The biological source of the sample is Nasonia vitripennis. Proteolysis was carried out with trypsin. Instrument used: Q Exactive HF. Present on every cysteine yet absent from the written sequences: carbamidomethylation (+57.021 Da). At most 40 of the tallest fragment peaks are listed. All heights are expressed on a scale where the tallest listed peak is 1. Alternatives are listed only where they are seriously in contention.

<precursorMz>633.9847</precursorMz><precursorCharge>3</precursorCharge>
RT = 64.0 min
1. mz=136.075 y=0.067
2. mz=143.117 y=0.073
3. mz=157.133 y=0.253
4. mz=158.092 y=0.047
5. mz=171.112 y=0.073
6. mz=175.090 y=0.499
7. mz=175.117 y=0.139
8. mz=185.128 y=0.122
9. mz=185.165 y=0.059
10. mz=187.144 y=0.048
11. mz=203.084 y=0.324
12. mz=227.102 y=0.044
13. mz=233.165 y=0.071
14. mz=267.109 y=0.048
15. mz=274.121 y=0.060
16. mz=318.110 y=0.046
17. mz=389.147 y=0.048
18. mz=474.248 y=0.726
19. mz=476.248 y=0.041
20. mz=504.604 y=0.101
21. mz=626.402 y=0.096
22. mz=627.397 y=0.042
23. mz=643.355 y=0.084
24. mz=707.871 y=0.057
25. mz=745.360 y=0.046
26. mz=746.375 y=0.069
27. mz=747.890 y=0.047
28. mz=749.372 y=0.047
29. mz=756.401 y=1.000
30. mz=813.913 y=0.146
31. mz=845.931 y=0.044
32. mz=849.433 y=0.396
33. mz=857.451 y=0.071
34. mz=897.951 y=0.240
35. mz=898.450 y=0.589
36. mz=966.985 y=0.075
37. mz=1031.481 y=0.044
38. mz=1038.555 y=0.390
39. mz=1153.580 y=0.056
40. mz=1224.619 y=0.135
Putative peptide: AMADPEVQSILRDPAMR
Assignment confidence: 90%
Runners-up: none in contention
Calculated monoisotopic mass: 1898.9343 Da | Error: -1.0 ppm | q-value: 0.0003 | Source protein: Stress-induced-phosphoprotein 1 (100119701, A0A7M7G5E0) | Protein's organism: Nasonia vitripennis | Residues the ladder does not order: A1-M2, V7-D13, P14-M16
Fragment ions: 158.09 -> y1-NH3, 175.09 -> a2, 175.12 -> y1, 203.08 -> b2, 227.10 -> int(PE), 274.12 -> b3, 318.11 -> int(MAD), 389.15 -> b4, 474.25 -> y4, 643.36 -> y11^2+, 707.87 -> y12^2+, 747.89 -> y13-NH3^2+, 756.40 -> y13^2+, 813.91 -> y14^2+, 849.43 -> y15^2+